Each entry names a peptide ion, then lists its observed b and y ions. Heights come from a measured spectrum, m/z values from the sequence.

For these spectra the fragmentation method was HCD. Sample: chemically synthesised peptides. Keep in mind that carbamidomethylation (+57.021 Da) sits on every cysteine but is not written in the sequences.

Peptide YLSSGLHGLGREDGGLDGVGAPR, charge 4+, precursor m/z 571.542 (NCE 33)
136.589,1 = y2++;
175.119,4 = y1;
272.172,6 = y2;
277.155,14 = b2;
343.209,3 = y3;
364.187,1 = b3;
400.230,47 = y4;
493.259,1 = b10++;
499.299,3 = y5;
507.254,1 = y11++;
508.240,1 = b5;
509.262,1 = y16+++;
554.948,29 = y17+++;
556.320,19 = y6;
576.616,1 = b17+++;
592.643,2 = y18+++;
611.650,8 = y19+++;
621.324,1 = b6;
640.661,12 = y20+++;
649.826,1 = y13++;
669.672,100 = y21+++;
671.347,8 = y7;
678.337,7 = y14++;
707.366,23 = y22+++;
734.879,5 = y15++;
750.365,3 = b15++;
758.383,1 = b7;
763.390,40 = y16++;
784.431,1 = y8;
806.908,1 = b16++;
815.405,1 = b8;
831.919,20 = y17++;
841.453,1 = y9;
864.421,2 = b17++;
888.461,1 = y18++;
892.932,8 = b18++;
898.474,6 = y10;
916.972,3 = y19++;
960.488,2 = y20++;
1004.004,2 = y21++;
1013.501,1 = y11;
1142.544,1 = y12

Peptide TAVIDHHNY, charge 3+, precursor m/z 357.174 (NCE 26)
173.092,52 = b2;
182.081,17 = y1;
272.160,7 = b3;
285.625,5 = y4++;
296.124,14 = y2;
343.138,7 = y5++;
387.698,2 = b7++;
399.680,71 = y6++;
433.183,41 = y3;
444.720,3 = b8++;
449.214,100 = y7++;
484.733,84 = y8++;
570.242,37 = y4;
637.330,2 = b6;
685.269,87 = y5;
774.389,2 = b7;
798.353,77 = y6;
897.421,2 = y7

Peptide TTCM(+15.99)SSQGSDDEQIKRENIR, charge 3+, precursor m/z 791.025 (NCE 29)
175.119,2 = y1;
203.103,13 = b2;
363.133,6 = b3;
402.246,2 = y3;
510.169,3 = b4;
528.817,3 = y8++;
531.289,3 = y4;
593.339,23 = y9++;
650.852,18 = y10++;
708.365,7 = y11++;
751.882,13 = y12++;
780.392,71 = y13++;
844.422,30 = y14++;
887.938,68 = y15++;
931.454,100 = y16++;
1004.971,49 = y17++;
1084.987,33 = y18++

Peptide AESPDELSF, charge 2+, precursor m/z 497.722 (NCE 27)
166.086,100 = y1;
201.087,13 = b2;
253.118,41 = y2;
288.119,4 = b3;
366.202,2 = y3;
629.241,14 = b6;
742.325,13 = b7;
794.357,5 = y7

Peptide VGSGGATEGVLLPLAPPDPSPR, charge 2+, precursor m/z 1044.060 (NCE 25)
175.119,1 = y1;
429.209,3 = b6;
456.257,34 = y4;
530.257,2 = b7;
659.299,8 = b8;
668.336,4 = y6;
716.321,7 = b9;
765.389,85 = y7;
815.389,13 = b10;
836.426,10 = y8;
928.473,22 = b11;
949.510,2 = y9;
994.526,2 = y21++;
1041.557,43 = b12;
1046.563,100 = y10;
1159.647,17 = y11;
1251.694,5 = b14;
1272.731,22 = y12;
1322.731,19 = b15;
1371.799,3 = y13;
1428.821,12 = y14;
1557.864,6 = y15;
1658.911,2 = y16

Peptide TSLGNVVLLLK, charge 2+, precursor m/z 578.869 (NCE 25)
147.113,16 = y1;
189.087,60 = b2;
260.197,19 = y2;
302.171,6 = b3;
359.193,7 = b4;
373.281,15 = y3;
399.776,2 = y7++;
428.287,1 = y8++;
473.235,3 = b5;
484.829,45 = y9++;
486.365,19 = y4;
528.345,10 = y10++;
572.304,7 = b6;
585.433,43 = y5;
671.372,2 = b7;
684.502,17 = y6;
784.456,2 = b8;
798.545,22 = y7;
855.566,100 = y8;
897.540,3 = b9;
968.650,58 = y9;
1010.624,2 = b10;
1055.682,6 = y10